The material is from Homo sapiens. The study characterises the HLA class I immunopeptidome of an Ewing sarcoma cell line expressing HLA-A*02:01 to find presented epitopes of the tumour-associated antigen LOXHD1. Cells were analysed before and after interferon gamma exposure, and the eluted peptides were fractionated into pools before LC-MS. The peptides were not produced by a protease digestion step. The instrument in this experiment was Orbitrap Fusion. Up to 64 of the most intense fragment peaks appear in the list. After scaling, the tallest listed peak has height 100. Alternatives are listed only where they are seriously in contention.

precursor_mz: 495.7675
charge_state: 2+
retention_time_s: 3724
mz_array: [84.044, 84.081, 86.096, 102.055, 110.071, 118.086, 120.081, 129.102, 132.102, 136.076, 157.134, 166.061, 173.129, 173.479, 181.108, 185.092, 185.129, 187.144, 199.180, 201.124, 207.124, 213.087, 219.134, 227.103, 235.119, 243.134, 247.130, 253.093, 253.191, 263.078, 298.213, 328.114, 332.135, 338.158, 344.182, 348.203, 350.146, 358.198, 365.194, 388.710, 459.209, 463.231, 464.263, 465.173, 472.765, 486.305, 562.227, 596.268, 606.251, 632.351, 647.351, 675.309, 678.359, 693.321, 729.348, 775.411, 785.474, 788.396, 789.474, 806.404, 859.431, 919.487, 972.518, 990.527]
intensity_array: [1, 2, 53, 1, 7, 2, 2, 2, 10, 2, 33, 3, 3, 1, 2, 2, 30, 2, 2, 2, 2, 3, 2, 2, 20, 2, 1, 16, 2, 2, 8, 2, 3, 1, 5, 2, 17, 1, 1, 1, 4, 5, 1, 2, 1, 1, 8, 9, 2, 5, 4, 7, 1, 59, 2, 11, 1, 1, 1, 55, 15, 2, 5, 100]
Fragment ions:
mz,ion
132.102,y1 +L
247.130,y2 +D
344.182,y3 +P
459.209,y4 +D
596.268,y5 +H
693.321,y6 +P
806.404,y7 +L
919.487,y8 +L
185.129,b2 +AL
298.213,b3 +L
647.351,b6 +PHD
859.431,b8 +PD
675.309,y6-H2O
338.158,y6-H2O(2+)
788.396,y7-H2O
157.134,a2
990.527,p
185.092,DP-CO internal
207.124,PH-CO internal
213.087,DP internal
235.119,PH internal
253.093,HD internal
328.114,DPD internal
348.203,LPH internal
350.146,PHD internal
463.231,LPHD internal
465.173,HDPD internal
562.227,PHDPD internal
86.096,imm(L/I)
110.071,imm(H)
Peptide call: ALLPHDPDL - 0.99
Formula: C45H71N11O14
Calculated mass: 989.5182 Da
Explained intensity: 86%
Cleavages seen: 8 of 8
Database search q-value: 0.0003
Precursor neutral mass: 989.520 Da
Residues whose order the peaks leave open: none